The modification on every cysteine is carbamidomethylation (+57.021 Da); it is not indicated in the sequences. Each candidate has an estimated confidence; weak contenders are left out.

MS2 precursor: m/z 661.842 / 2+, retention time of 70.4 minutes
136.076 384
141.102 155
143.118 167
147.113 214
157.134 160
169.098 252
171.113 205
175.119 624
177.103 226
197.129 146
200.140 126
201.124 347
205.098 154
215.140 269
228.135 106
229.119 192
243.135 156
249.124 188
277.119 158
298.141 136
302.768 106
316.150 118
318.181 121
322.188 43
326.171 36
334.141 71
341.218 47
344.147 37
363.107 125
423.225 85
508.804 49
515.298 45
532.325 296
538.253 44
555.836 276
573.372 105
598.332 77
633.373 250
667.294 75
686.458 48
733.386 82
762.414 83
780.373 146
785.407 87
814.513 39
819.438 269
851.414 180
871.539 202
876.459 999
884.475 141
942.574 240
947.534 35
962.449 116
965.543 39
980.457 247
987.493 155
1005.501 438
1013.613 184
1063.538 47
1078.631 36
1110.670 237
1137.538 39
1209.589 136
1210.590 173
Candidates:
* LGFEGGQ(+0.98)TPLFR	very high
PTMs: deamidation on Q7
Intensity explained: 38%
Cleavages seen: 10 of 11
Order not fixed by the main ion series: P9-L10
Ion assignments:
136.076 384 n/a
141.102 155 n/a
143.118 167 a2
147.113 214 n/a
157.134 160 n/a
169.098 252 n/a
171.113 205 b2
175.119 624 y1
177.103 226 n/a
197.129 146 n/a
200.140 126 n/a
201.124 347 n/a
205.098 154 n/a
215.140 269 n/a
228.135 106 n/a
229.119 192 n/a
243.135 156 n/a
249.124 188 n/a
277.119 158 n/a
298.141 136 n/a
302.768 106 n/a
316.150 118 n/a
318.181 121 b3
322.188 43 y2
326.171 36 n/a
334.141 71 int GFE
341.218 47 n/a
344.147 37 n/a
363.107 125 n/a
423.225 85 n/a
508.804 49 n/a
515.298 45 y4-NH3
532.325 296 y4
538.253 44 n/a
555.836 276 n/a
573.372 105 n/a
598.332 77 n/a
633.373 250 y5
667.294 75 n/a
686.458 48 n/a
733.386 82 n/a
762.414 83 y6
780.373 146 n/a
785.407 87 n/a
814.513 39 n/a
819.438 269 y7
851.414 180 n/a
871.539 202 n/a
876.459 999 y8
884.475 141 n/a
942.574 240 n/a
947.534 35 n/a
962.449 116 n/a
965.543 39 n/a
980.457 247 n/a
987.493 155 y9-H2O
1005.501 438 y9
1013.613 184 n/a
1063.538 47 n/a
1078.631 36 n/a
1110.670 237 n/a
1137.538 39 n/a
1209.589 136 y11
1210.590 173 y11+i

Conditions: The enzyme used for digestion was trypsin. Run on Q Exactive.